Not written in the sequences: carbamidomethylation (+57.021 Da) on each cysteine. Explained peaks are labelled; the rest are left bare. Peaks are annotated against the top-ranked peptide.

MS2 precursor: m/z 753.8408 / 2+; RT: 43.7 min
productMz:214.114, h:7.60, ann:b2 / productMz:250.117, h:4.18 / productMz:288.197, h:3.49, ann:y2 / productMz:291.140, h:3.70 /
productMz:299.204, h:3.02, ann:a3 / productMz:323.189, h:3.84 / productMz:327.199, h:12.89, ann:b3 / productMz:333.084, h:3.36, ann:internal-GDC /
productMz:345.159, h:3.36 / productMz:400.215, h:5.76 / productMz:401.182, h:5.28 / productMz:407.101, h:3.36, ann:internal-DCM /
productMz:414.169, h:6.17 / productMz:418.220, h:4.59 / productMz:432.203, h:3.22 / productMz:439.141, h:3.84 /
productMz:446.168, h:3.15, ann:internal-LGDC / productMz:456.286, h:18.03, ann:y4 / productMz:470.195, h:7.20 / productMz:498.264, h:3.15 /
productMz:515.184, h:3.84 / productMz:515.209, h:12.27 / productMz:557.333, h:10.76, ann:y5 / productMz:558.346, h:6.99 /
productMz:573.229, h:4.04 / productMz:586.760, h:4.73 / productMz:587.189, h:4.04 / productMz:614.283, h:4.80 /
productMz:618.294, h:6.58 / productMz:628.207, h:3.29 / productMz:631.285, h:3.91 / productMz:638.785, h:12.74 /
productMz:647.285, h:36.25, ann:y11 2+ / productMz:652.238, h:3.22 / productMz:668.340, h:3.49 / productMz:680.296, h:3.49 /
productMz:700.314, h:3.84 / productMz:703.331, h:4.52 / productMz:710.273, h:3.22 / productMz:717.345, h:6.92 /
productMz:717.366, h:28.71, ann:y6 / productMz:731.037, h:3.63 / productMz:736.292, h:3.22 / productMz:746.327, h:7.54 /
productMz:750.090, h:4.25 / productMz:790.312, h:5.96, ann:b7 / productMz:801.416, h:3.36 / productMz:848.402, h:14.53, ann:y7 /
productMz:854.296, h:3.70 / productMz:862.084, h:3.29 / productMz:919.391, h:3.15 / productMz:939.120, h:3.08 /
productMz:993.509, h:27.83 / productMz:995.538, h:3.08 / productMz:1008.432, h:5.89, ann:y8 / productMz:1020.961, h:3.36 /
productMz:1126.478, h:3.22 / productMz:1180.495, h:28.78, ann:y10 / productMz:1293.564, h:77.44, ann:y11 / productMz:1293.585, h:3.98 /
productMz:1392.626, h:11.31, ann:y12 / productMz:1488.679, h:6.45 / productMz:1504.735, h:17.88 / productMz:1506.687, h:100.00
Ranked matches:
1. NVLGDCMCTPALR [99%]
Modifications: only the fixed ones | Elemental formula: C60H103N19O20S3 | Monoisotopic mass: 1505.6789 Da | Precursor error: -7.9 ppm | Matched intensity: 44% | Cleavages seen: 9 of 12 | Observed mass: 1505.667 Da | Order not shown by the fragments: G4-D5, P10-A11, L12-R13

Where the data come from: Proteolysis: trypsin.